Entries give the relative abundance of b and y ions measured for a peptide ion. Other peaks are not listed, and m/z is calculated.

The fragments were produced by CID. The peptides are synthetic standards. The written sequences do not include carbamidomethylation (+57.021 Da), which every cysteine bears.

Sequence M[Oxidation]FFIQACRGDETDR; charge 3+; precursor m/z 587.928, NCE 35
(175.119; 3) "y1"
(196.100; 1) "y3^2+"
(260.622; 1) "y4^2+"
(290.146; 1) "y2"
(295.111; 13) "b2"
(318.135; 2) "y5^2+"
(391.194; 2) "y3"
(424.696; 3) "y7^2+"
(442.180; 17) "b3"
(504.712; 7) "y8^2+"
(520.236; 3) "y4"
(540.230; 20) "y9^2+"
(555.264; 7) "b4"
(564.260; 1) "b9^2+"
(604.260; 38) "y10^2+"
(621.773; 3) "b10^2+"
(635.263; 1) "y5"
(660.802; 55) "y11^2+"
(683.322; 2) "b5"
(692.285; 4) "y6"
(734.336; 100) "y12^2+"
(754.359; 1) "b6"
(794.332; 4) "b13^2+"
(807.870; 12) "y13^2+"
(848.386; 3) "y7"
(914.390; 2) "b7"
(1008.416; 1) "y8"
(1070.491; 1) "b8"
(1079.453; 1) "y9"
(1242.539; 1) "b10"

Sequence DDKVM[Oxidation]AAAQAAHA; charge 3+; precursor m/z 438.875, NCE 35
(180.082; 1) "b3^2+"
(185.098; 3) "y4^2+"
(227.114; 5) "y2"
(229.616; 1) "b4^2+"
(231.061; 5) "b2"
(249.127; 8) "y5^2+"
(284.646; 16) "y6^2+"
(298.151; 20) "y3"
(303.134; 8) "b5^2+"
(320.164; 7) "y7^2+"
(338.652; 32) "b6^2+"
(355.683; 8) "y8^2+"
(359.156; 3) "b3"
(369.188; 37) "y4"
(374.171; 66) "b7^2+"
(409.689; 80) "b8^2+"
(429.200; 13) "y9^2+"
(458.225; 5) "b4"
(473.719; 1) "b9^2+"
(478.735; 2) "y10^2+"
(497.247; 53) "y5"
(509.237; 24) "b10^2+"
(542.782; 13) "y11^2+"
(544.756; 6) "b11^2+"
(568.284; 100) "y6"
(600.296; 3) "y12^2+"
(605.260; 13) "b5"
(613.285; 8) "b12^2+"
(639.321; 8) "y7"
(676.297; 31) "b6"
(710.358; 5) "y8"
(747.334; 18) "b7"
(818.371; 6) "b8"
(857.393; 1) "y9"
(946.430; 1) "b9"
(1017.467; 1) "b10"

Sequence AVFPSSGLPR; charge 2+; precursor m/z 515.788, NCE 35
(171.113; 4) "b2"
(175.119; 1) "y1"
(265.158; 1) "y5^2+"
(272.172; 5) "y2"
(308.674; 1) "y6^2+"
(318.181; 15) "b3"
(357.201; 22) "y7^2+"
(385.256; 1) "y3"
(415.234; 1) "b4"
(430.735; 100) "y8^2+"
(442.277; 5) "y4"
(480.269; 1) "y9^2+"
(502.266; 1) "b5"
(529.309; 2) "y5"
(589.298; 2) "b6"
(616.341; 3) "y6"
(646.320; 1) "b7"
(713.394; 56) "y7"
(759.404; 4) "b8"
(856.456; 1) "b9"
(860.462; 11) "y8"
(959.531; 1) "y9"